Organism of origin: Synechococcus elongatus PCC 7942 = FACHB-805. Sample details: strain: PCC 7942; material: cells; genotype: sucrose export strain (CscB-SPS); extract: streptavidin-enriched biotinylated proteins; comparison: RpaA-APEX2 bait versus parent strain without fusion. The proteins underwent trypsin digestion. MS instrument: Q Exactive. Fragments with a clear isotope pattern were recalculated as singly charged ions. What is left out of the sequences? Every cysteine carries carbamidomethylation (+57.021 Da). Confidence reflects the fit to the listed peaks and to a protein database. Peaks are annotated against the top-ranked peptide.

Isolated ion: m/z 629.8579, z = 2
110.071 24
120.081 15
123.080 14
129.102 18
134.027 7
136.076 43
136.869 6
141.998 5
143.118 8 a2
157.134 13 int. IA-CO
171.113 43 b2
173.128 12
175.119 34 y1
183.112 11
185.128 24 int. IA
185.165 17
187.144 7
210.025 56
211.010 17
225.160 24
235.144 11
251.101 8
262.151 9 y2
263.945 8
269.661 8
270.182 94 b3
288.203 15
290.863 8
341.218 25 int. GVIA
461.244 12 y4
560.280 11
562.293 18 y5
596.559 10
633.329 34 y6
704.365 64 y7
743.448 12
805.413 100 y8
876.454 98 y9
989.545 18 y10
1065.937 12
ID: IGVIATAATAQSR (prob. 0.99)
Molecular formula: C53H95N17O18; Theoretical neutral mass: 1257.7041 Da; Precursor mass error: -2.3 ppm; Share of listed intensity explained: 61%; Bonds covered: 10 of 12; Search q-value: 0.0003; Neutral mass: 1257.701 Da; Order taken from the database: I1-G2, A10-Q11